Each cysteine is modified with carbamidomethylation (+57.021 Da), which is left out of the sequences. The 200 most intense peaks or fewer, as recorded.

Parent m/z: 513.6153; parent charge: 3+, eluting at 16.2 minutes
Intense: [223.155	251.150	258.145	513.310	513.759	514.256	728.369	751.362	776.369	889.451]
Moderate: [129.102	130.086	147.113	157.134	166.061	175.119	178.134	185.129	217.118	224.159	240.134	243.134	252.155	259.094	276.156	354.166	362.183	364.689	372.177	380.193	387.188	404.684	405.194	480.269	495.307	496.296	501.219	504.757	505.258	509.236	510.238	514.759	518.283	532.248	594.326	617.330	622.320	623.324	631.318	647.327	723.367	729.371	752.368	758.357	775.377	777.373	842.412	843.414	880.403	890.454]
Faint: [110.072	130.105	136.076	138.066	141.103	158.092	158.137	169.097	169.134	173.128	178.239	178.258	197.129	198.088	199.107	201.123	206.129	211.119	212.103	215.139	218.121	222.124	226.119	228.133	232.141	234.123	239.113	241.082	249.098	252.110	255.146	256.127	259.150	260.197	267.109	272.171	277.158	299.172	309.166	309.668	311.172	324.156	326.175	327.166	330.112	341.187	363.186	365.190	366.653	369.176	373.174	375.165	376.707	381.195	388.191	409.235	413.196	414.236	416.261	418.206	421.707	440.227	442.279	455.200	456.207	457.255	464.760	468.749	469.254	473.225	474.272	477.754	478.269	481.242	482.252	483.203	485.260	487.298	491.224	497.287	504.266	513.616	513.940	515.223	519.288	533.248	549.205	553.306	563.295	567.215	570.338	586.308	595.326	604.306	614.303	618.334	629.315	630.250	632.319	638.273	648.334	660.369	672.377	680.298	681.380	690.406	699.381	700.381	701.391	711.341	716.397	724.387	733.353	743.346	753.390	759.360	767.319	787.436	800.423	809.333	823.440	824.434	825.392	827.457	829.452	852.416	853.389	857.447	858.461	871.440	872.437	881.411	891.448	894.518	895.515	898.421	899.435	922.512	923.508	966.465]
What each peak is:
- y_1, 175.119
- y_4, 480.269
- y_5, 617.330
- y_5^2, 309.166
- b_8, 823.440
- b_4, 440.227
- imm(H), 110.072
- y_9-NH3^2, 485.260
- prec^3, 513.616
- y_8, 858.461
- y_2, 272.171
- b_9, 922.512
- b_6, 681.380
- y_6-NH3, 699.381
- y_3, 409.235
- b_6^2, 341.187
- y_5 iso1, 618.334
- y_6, 716.397
- a_9, 894.518
- b_7^2, 376.707
- y_5^2 iso1, 309.668
- y_1-NH3, 158.092
- y_7, 787.436
- b_5, 553.306
- b_2-NH3, 211.119
- y_6-NH3 iso1, 700.381
- b_9 iso1, 923.508
- y_2-NH3, 255.146
- a_9 iso1, 895.515
- b_4-NH3^2, 212.103
Peptide matches: {"ARPDIQAAVHAHPR": "high, 90%"}
Mods: none
Theoretical neutral mass: 1537.8226 Da
Explained intensity: 6%
Bonds covered: 10 of 13
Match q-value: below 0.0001
Observed mass: 1537.824 Da
Probably co-isolated: HLEELEEK [z=2] - y_1 147.113, b_2 251.150, y_2 276.156, b_3 380.193, b_4 509.236, y_4 518.283, b_5 622.320, y_5 647.327, b_6 751.362, y_6 776.369, b_7 880.403, y_7 889.451

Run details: Sampled organism(s): Moorella thermoacetica ATCC 39073. Sample conditions: strain: ATCC 39073. Proteolysis was carried out with trypsin. The instrument was Orbitrap Fusion Lumos, and the fragmentation method was HCD.